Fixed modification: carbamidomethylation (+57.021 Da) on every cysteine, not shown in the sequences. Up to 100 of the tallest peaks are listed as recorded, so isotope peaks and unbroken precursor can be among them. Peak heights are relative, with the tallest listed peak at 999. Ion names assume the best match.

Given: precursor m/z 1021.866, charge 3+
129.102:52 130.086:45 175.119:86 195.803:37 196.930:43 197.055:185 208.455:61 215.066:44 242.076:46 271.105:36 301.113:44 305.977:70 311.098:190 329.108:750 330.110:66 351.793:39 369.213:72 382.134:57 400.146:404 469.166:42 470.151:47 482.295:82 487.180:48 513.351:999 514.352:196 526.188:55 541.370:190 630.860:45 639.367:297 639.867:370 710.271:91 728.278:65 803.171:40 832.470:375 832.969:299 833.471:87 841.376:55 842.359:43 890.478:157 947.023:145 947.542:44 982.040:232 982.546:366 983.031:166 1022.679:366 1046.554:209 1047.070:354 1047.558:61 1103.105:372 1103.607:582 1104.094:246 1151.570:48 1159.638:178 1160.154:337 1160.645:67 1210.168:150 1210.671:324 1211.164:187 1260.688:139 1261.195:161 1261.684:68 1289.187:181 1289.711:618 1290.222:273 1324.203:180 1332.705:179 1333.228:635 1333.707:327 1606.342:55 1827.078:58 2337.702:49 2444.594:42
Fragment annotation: y1+ (175.119); b2-H2O+ (197.055); b2+ (215.066); a3+ (301.113); b3-H2O+ (311.098); b3+ (329.108); b3+ M+1 (330.110); b4-H2O+ (382.134); b4+ (400.146); b5-H2O+ (469.166); b5-NH3+ (470.151); b5+ (487.180); y4+ (513.351); y4+ M+1 (514.352); b6-H2O+ (526.188); y11-NH3++ (630.860); y11++ (639.367); y11++ M+1 (639.867); b8-H2O+ (728.278); y14++ (832.470); y14++ M+1 (832.969); y14++ M+2 (833.471); b9-H2O+ (841.376); b9-NH3+ (842.359); y17++ (982.040); y17++ M+1 (982.546); y18++ (1046.554); y19++ (1103.105); y19++ M+1 (1103.607); y20++ (1159.638); y21++ (1210.168); y21++ M+1 (1210.671); y21++ M+2 (1211.164); y22++ (1260.688); y22++ M+1 (1261.195); y23++ (1289.187); y24-NH3++ (1324.203); y24++ (1332.705)
Best hit: [Acetyl]-DGNASGTTLLEALDCILPPTRPTDKPLR
Posterior probability: 0.85
Alternatives: anything else [0.15]
PTMs: acetylation on the N-terminus
Formula: C131H219N37O45S
Matched intensity: 62%
Bonds covered: 14 of 27
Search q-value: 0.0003
Observed mass: 3062.576 Da

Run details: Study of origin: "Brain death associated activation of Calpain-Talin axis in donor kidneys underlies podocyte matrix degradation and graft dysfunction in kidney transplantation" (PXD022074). The sample was prepared from Homo sapiens. Sample conditions: run type: fraction series; material: kidney cortex biopsy, pooled; fraction: gel slice 14. Digestion of the proteins employed trypsin. Spectra were acquired on Q Exactive HF.